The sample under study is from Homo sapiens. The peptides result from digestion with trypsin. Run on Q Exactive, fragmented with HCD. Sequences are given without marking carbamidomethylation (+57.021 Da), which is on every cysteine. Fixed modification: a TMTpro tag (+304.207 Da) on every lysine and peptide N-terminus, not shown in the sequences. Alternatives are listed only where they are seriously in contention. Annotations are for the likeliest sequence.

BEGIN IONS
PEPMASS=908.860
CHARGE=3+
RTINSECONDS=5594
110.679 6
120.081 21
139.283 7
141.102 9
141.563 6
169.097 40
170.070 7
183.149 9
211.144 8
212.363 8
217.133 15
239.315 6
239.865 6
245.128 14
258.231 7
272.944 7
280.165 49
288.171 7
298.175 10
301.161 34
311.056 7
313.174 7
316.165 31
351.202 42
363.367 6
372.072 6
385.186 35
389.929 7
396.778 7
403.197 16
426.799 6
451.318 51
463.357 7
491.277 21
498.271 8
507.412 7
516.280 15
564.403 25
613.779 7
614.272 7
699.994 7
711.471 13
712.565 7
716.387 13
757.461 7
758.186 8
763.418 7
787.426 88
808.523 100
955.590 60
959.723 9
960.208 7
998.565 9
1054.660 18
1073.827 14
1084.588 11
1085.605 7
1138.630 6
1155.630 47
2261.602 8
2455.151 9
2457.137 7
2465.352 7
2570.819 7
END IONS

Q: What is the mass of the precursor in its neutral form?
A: It comes to 2723.558 Da, via (m/z − 1.00728) × 3.

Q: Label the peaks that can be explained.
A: 451.32 (y1 +K), 564.40 (y2 +L), 711.47 (y3 +F), 808.52 (y4 +P), 955.59 (y5 +F), 1054.66 (y6 +V), 491.28 (b2 +GE), 716.39 (b5 +PGA), 787.43 (b6 +A), 1084.59 (b9 +PLS), 1155.63 (b10 +A), 141.10 (internal AP-CO), 169.10 (internal AP), 183.15 (internal PL-CO), 211.14 (internal PL), 217.13 (internal FP-CO), 245.13 (internal FP), 280.17 (internal PLS-H2O), 298.18 (internal PLS), 316.17 (internal PAF), 403.20 (internal PAFS), 516.28 (internal PAFSL), 120.08 (F immonium)

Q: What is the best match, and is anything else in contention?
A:
#1 GEPGAAPLSAPAFSLVFPFLK, 99%

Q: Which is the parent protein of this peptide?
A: Stalled ribosome sensor GCN1 (GCN1, Q92616), residues 966 to 986.

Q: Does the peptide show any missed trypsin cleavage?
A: None present.